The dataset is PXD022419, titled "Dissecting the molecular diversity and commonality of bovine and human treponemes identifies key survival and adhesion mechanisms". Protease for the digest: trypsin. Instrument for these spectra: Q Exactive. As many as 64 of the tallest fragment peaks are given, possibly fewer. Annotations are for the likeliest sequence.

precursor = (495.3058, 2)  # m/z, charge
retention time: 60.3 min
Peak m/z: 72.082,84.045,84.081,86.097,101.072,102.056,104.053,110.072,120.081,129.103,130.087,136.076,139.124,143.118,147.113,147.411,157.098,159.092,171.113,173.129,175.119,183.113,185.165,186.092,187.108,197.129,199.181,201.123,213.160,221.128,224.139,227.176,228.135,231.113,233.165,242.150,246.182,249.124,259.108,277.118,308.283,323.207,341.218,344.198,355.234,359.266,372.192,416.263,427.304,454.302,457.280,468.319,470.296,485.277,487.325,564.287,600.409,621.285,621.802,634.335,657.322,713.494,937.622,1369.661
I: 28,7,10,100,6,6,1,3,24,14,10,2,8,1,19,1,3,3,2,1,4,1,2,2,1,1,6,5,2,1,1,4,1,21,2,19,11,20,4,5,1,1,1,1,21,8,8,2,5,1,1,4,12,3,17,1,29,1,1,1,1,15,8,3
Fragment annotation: y1 +K at 147.113 | y2 +V at 246.182 | y3 +I at 359.266 | y4 +Q at 487.325 | y5 +L at 600.409 | y6 +L at 713.494 | b2 +EF at 277.118 | y1-H2O at 129.103 | y1-NH3 at 130.087 | y4-NH3 at 470.296 | b2-H2O at 259.108 | b3-H2O at 372.192 | b4-H2O at 485.277 | a1 at 102.056 | a2 at 249.124 | int(IV-CO) at 185.165 | int(LL-CO) at 199.181 | int(IV) at 213.160 | int(LL) at 227.176 | int(LQ) at 242.150 | int(QIV) at 341.218 | int(LLQ) at 355.234 | int(LQIV) at 454.302 | int(LLQI) at 468.319 | imm V at 72.082 | imm E-H2O at 84.045 | imm K-NH3 at 84.081 | imm L/I at 86.097 | imm Q at 101.072 | imm F at 120.081
Interpretation: EFLLQIVK
Conf.: 99%
Monoisotopic mass: 988.5957 Da; Precursor mass error: +1.3 ppm; Bond coverage: 6 of 7; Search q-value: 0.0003; Protein match: Glycosyltransferase (FUT82_16500, A0A0B7GV18); Residues: 212-219